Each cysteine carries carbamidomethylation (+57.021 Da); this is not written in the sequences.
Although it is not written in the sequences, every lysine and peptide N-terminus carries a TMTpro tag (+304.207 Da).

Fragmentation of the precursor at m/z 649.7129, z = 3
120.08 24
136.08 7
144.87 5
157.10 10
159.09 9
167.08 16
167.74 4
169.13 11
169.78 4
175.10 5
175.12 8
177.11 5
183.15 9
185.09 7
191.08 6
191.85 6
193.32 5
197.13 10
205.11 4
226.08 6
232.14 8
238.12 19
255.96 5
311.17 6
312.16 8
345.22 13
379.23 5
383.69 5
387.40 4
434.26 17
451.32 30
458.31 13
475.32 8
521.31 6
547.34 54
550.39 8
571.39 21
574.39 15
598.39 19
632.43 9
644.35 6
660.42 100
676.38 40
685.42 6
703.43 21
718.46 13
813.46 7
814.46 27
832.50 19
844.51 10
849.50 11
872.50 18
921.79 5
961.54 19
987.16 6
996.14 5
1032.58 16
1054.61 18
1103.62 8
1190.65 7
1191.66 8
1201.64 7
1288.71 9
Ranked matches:
1. ELLPSAAENFLILGR, secure, 99%
Monoisotopic mass: 1946.1162 Da | Precursor mass error: +0.4 ppm | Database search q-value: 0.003 | Neutral mass: 1946.117 Da | Order not fixed by the main ion series: none
Ion assignments:
- 175.12: y1
- 232.14: y2
- 345.22: y3
- 458.31: y4
- 571.39: y5
- 718.46: y6
- 832.50: y7
- 961.54: y8
- 1032.58: y9
- 1103.62: y10
- 1190.65: y11
- 644.35: y12^2
- 434.26: b1
- 547.34: b2
- 660.42: b3
- 844.51: b5
- 632.43: a3
- 157.10: int. PS-CO
- 167.08: int. PS-H2O
- 185.09: int. PS
- 120.08: Imm-F
- 1191.66: y11+i

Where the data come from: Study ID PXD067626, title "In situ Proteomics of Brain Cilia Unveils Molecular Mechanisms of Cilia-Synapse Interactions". Species of origin: Mus musculus. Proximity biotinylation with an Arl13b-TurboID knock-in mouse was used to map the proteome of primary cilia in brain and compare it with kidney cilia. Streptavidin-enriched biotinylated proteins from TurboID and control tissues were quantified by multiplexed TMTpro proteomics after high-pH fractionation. Conditions of this sample: extract: streptavidin-enriched biotinylated proteins; fraction: fraction 8. The protease here was trypsin. Fragmentation type: HCD.